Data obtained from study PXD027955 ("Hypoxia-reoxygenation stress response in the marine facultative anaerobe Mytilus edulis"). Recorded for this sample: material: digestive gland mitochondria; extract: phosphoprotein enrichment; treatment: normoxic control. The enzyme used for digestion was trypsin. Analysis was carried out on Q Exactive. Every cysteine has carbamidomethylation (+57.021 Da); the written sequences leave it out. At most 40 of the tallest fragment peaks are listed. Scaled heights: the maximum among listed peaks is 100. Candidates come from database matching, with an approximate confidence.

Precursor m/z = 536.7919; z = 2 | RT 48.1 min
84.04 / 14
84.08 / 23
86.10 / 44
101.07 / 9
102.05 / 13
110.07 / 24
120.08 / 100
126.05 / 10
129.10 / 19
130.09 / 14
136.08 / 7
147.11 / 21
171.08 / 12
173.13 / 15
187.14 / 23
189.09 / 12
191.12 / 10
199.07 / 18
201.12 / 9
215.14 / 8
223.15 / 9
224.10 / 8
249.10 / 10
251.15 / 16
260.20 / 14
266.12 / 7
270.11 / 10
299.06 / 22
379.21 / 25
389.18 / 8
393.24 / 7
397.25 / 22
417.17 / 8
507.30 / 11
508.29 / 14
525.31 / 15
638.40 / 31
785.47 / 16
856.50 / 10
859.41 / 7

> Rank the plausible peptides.
1. ESAFLQHIK [very strong]

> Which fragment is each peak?
imm. E-H2O at 84.04 | imm. K-NH3 at 84.08 | imm. L/I at 86.10 | imm. Q at 101.07 | a1 at 102.05 | imm. H at 110.07 | imm. F at 120.08 | y1-H2O at 129.10 | y1-NH3 at 130.09 | y1 at 147.11 | a2 at 189.09 | b2-H2O at 199.07 | internal-HI-CO at 223.15 | internal-HI at 251.15 | y2 at 260.20 | internal-QH at 266.12 | b3-H2O at 270.11 | internal-LQH at 379.21 | y6++ at 393.24 | y3 at 397.25 | b4-H2O at 417.17 | y4-H2O at 507.30 | y4-NH3 at 508.29 | y4 at 525.31 | y5 at 638.40 | y6 at 785.47 | y7 at 856.50

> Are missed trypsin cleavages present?
No missed cleavages.

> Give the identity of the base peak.
You are looking at imm. F at m/z 120.08, which corresponds to the immonium ion of phenylalanine.

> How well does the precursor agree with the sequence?
Error -1.9 ppm vs. calculated m/z 536.7929.

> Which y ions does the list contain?
y1, y2, y3, y4, y5, y6 and y7.